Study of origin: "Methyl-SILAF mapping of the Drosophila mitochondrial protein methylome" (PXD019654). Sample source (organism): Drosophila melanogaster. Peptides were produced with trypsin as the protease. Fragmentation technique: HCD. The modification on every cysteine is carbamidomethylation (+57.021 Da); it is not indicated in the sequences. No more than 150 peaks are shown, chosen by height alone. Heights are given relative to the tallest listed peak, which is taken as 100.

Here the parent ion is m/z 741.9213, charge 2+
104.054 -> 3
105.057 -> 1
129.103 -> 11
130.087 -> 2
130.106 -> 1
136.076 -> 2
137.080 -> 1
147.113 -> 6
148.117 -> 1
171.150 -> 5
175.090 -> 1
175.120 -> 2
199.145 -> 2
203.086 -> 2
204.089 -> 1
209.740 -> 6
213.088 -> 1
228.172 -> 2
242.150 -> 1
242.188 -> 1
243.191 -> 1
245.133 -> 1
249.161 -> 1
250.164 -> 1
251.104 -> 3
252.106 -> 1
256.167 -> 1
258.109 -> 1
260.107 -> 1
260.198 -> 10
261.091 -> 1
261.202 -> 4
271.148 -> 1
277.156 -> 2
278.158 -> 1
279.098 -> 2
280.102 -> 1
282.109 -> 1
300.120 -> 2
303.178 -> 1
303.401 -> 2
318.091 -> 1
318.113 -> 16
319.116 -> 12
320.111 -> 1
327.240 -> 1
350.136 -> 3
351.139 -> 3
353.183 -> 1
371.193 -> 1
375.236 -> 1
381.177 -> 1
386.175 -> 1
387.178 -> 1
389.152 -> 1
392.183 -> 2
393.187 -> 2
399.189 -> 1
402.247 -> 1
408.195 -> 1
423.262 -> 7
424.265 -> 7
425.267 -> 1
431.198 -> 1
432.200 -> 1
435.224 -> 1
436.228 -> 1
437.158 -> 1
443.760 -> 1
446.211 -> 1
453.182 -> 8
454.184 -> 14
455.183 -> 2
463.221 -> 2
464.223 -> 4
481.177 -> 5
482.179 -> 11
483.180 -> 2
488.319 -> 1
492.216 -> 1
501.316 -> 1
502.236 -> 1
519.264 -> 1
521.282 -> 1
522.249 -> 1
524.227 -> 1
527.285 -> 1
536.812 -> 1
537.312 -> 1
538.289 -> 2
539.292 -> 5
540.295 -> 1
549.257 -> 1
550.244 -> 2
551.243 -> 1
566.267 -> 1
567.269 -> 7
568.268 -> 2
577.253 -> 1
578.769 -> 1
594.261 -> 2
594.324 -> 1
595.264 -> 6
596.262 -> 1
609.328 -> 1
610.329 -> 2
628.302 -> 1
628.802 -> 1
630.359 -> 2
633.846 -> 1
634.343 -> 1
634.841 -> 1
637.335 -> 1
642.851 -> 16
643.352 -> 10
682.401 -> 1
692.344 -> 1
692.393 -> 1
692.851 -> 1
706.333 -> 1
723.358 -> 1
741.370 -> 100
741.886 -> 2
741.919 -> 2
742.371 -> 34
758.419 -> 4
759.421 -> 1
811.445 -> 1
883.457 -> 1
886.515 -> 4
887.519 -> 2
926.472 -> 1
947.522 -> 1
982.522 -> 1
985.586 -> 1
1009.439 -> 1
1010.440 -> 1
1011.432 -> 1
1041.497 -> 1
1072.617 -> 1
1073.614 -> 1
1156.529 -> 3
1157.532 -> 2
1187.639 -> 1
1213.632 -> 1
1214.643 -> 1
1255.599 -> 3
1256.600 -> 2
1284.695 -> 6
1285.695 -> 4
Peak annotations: y1 (175.120), y2 (303.178), y3 (402.247), y4 (501.316), y5 (630.359), y6 (758.419), y7 (886.515), y7²⁺ (443.760), y8 (985.586), y9 (1072.617), y9²⁺ (536.812), y10 (1187.639), y10²⁺ (594.324), y11 (1284.695), y11²⁺ (642.851), b2 (199.145), b9 (982.522), y11-H2O²⁺ (633.846), y11-NH3²⁺ (634.343), a2 (171.150), p²⁺ (741.919), PDS-H2O internal (282.109), PDS internal (300.120), VPDS internal (399.189), PDSVK internal (527.285), y9²⁺ 13C (537.312), y11-NH3²⁺ 13C (634.841), y11²⁺ 13C (643.352), y6 13C (759.421), y7 13C (887.519), y9 13C (1073.614), y11 13C (1285.695)
Candidate: VVPDSVKQEVVQR (confident)
Modified residues: none | Error: +5.3 ppm | Matched intensity: 17% | Cleavage: one end was not made by the enzyme | Order taken from the database: none